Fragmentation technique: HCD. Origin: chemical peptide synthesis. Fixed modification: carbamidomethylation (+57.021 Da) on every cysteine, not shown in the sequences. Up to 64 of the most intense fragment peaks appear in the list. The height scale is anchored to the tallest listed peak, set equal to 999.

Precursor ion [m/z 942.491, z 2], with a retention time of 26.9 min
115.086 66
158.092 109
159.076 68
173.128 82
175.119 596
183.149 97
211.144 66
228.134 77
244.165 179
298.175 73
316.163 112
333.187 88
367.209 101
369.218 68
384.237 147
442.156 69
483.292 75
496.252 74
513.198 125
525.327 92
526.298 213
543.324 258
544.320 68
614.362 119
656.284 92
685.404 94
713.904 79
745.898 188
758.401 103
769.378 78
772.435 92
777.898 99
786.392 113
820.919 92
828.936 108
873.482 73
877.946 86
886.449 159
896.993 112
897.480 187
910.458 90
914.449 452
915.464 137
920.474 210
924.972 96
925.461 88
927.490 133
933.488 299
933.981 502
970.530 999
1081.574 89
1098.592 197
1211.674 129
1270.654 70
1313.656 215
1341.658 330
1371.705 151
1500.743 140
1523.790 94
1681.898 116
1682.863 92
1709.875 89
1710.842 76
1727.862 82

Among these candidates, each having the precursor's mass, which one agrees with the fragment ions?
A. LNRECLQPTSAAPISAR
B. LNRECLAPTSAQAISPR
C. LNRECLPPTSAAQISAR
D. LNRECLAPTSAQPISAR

Choice A (LNRECLQPTSAAPISAR).

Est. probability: 0.99
Peak annotations: 158.09 y1-17, 159.08 int. SA, 175.12 y1, 183.15 int. PI-28, 211.14 int. PI, 228.13 b2, 298.18 int. PIS, 316.16 y3-17, 333.19 y3, 367.21 b3-17, 384.24 b3, 496.25 b4-17, 526.30 y5-17, 543.32 y5, 614.36 y6, 656.28 b5-17, 685.40 y7, 758.40 a6, 769.38 b6-17, 772.44 y8, 786.39 b6, 828.94 y15(2+), 873.48 y9, 914.45 b7, 933.49 precursor-18(2+), 933.98 precursor-17(2+), 970.53 y10, 1081.57 y11-17, 1098.59 y11, 1211.67 y12, 1313.66 a12, 1341.66 b12, 1371.71 y13, 1500.74 y14, 1709.88 b16